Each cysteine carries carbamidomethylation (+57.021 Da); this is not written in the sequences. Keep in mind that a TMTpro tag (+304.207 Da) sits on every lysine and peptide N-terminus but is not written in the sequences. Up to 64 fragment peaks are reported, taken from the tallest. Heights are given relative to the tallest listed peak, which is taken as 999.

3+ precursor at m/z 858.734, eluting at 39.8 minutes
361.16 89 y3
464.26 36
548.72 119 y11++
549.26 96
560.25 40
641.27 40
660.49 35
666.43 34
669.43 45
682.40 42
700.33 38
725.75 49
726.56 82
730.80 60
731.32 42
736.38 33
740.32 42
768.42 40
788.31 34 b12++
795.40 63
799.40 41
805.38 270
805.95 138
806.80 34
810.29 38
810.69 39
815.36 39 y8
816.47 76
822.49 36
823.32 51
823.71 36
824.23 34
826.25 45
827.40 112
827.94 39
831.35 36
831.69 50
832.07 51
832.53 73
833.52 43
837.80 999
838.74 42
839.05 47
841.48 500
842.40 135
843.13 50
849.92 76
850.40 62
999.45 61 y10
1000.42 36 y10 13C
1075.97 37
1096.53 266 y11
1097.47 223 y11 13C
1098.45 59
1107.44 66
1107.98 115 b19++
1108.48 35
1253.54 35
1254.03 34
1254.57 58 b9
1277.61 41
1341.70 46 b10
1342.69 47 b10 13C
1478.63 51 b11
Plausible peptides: {"GGLMVSEM(+15.99)ESHPPSQGPGDGER": "70%", "GGLM(+15.99)VSEMESHPPSQGPGDGER": "20%"}
The site of the modification is ambiguous.
Source protein: Pre-mRNA-processing factor 40 homolog A (PRPF40A, O75400)
Protein positions: 10-31
Neutral mass: 2573.180 Da

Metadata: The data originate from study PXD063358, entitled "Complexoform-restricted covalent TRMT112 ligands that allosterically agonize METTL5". Organism: Homo sapiens. Sample conditions: strain: Ramos; material: cells; extract: streptavidin enrichment of probe-labelled proteins (protein-directed ABPP); method: TMT multiplex, MS3, Orbitrap; multiplexed conditions: DMSO or competitors FWG-1A, FWG-1B, FWG-2A, FWG-2B (50 µM, 3 h) followed by alkyne probes FWG-3A, FWG-3B, FWG-4A, FWG-4B (10 µM, 1 h); fraction: 04. enzyme=trypsin. The experiment used CID for fragmentation. Fragment masses are of low resolution, good to about 0.5 m/z.